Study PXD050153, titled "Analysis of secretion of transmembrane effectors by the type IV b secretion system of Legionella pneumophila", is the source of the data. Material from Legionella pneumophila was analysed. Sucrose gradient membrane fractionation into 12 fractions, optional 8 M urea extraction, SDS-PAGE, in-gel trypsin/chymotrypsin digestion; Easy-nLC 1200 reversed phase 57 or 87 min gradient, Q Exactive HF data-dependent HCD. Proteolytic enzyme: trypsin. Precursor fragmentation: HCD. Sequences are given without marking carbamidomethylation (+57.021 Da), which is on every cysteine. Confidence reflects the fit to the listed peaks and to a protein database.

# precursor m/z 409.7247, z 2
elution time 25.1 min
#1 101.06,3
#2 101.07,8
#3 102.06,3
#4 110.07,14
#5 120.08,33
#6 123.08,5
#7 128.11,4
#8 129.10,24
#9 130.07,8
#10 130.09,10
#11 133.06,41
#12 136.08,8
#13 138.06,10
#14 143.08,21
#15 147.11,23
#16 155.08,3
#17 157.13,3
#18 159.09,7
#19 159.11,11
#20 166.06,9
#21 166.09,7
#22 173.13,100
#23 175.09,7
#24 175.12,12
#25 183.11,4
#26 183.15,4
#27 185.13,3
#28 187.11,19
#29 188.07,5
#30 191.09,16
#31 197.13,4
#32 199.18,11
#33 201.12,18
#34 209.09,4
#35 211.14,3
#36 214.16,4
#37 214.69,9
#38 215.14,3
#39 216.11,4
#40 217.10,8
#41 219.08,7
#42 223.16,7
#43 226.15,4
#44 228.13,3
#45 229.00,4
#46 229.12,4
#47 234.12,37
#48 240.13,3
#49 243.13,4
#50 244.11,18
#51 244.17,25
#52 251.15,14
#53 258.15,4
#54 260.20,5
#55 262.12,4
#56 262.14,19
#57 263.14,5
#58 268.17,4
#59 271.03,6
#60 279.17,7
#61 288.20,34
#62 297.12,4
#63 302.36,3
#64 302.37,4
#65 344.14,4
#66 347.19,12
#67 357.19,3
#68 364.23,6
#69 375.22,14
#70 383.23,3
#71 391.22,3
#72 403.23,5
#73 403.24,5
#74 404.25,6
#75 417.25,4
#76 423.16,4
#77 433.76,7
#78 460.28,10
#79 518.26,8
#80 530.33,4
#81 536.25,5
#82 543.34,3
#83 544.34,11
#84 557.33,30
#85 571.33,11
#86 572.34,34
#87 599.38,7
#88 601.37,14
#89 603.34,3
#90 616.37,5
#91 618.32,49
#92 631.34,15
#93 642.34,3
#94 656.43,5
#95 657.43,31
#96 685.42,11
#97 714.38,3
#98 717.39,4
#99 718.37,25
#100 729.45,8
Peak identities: y1 = 147.11, y2 = 262.14, y3 = 375.22, y5 = 618.32, y6 = 717.39, b2 = 201.12, b3 = 258.15, y1-H2O = 129.10, y1-NH3 = 130.09, b2-H2O = 183.11, b3-H2O = 240.13, a2 = 173.13, internal-GWL = 357.19, imm(W) = 159.09
Candidate peptides:
1. TVGWLDK [high]
Monoisotopic mass: 817.4334 Da | Mass error: +1.8 ppm | Matched intensity: 26% | Bond coverage: 6 of 6 | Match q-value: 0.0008 | Neutral mass: 817.435 Da | Stretches of unproven order: none